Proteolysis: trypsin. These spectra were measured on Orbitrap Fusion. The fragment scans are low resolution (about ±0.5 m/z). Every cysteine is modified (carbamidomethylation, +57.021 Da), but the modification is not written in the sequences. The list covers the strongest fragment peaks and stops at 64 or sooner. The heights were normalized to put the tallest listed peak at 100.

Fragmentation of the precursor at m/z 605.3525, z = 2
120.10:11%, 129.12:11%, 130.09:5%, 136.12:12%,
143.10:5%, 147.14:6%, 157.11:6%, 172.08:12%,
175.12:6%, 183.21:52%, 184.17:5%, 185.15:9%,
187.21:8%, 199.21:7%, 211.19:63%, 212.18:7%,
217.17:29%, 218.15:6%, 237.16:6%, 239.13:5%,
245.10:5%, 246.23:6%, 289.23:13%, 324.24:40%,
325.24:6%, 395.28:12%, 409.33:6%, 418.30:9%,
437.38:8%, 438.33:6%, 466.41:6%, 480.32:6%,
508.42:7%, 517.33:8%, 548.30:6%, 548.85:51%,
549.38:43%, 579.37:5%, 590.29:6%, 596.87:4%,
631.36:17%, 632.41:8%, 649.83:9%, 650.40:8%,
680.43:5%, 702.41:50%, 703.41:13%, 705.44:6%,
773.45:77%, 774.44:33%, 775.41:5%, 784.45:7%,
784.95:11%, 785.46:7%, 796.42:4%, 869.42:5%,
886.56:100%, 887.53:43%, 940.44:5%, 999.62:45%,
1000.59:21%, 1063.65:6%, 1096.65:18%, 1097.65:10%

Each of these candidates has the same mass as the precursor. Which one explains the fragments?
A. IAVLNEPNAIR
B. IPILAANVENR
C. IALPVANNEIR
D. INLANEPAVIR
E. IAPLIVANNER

Answer: B

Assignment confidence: 99%
What each peak is: y1-H2O at 157.11, y1 at 175.12, a2 at 183.21, b2 at 211.19, y2 at 289.23, b3 at 324.24, a4 at 409.33, y3 at 418.30, b4 at 437.38, b5 at 508.42, y4 at 517.33, y10^2 at 548.85, b6 at 579.37, y5 at 631.36, y5 13C at 632.41, y6 at 702.41, y6 13C at 703.41, y7 at 773.45, y7 13C at 774.44, y8-NH3 at 869.42, y8 at 886.56, y8 13C at 887.53, y9 at 999.62, y9 13C at 1000.59, y10 at 1096.65, y10 13C at 1097.65